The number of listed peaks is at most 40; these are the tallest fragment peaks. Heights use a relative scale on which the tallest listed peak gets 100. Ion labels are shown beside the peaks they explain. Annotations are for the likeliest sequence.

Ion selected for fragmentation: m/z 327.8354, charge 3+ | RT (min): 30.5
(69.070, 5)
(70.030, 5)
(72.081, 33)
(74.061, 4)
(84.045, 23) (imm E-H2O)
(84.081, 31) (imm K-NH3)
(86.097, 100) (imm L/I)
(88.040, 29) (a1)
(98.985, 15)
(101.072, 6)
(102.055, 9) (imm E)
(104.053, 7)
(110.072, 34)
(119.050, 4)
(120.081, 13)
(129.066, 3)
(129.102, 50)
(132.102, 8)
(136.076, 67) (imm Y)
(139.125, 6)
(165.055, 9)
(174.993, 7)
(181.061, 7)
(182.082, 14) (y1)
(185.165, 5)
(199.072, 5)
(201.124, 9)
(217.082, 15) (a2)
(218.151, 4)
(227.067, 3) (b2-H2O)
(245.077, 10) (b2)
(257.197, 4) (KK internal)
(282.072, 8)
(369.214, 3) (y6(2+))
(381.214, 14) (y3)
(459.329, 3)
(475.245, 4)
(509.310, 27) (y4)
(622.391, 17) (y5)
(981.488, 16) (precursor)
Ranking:
* DEDLKKAY, weak
* DEDIKKAY, weak
Leucine and isoleucine cannot be told apart here.
Observed mass: 980.484 Da

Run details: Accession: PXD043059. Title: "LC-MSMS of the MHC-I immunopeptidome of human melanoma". The sample was obtained from Homo sapiens. Experimental condition: extract: MHC class I immunoprecipitated peptides. The analysis was done without digesting the sample with a protease. Note that the instrument was orbitrap.